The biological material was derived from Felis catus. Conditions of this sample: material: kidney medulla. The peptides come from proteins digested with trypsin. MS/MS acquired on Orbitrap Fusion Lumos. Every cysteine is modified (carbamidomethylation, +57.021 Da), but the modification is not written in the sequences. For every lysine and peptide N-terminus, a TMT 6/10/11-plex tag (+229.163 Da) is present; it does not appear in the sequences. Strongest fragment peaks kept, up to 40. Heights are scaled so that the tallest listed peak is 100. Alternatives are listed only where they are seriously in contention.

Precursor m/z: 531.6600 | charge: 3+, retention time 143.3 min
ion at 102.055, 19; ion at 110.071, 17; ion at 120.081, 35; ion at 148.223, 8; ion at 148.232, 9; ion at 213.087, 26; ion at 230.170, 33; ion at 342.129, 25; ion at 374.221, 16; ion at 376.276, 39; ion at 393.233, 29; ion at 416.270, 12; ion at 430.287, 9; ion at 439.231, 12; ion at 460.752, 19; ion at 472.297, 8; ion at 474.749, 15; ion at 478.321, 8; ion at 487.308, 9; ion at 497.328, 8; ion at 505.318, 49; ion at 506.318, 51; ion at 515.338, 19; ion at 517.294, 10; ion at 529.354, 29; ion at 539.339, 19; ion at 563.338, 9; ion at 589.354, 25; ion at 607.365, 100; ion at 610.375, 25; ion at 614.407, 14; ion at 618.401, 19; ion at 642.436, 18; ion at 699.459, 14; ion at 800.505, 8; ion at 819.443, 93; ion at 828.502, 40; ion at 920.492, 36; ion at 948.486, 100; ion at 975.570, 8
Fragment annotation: 376.276 [y1 +K] | 505.318 [y2 +E] | 618.401 [y3 +L] | 589.354 [y8 2+] | 416.270 [b2 +SV] | 529.354 [b3 +L] | 642.436 [b4 +I] | 699.459 [b5 +G] | 828.502 [b6 +E] | 975.570 [b7 +F] | 487.308 [y2-H2O] | 800.505 [a6] | 102.055 [E immonium] | 120.081 [F immonium] | 230.170 [cleaved tag]
Candidate: SVLIGEFLEK [99%]
Chemical formula: C69[13C]8H127N13[15N]2O20
Calculated monoisotopic mass: 1591.9591 Da
Share of listed intensity explained: 34%
Bond coverage: 8 of 9
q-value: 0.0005
Protein: mRNA cap guanine-N(7) methyltransferase (RNMT, A0ABI7WA39)
Location: 181-190
Order not fixed by the main ion series: S1-V2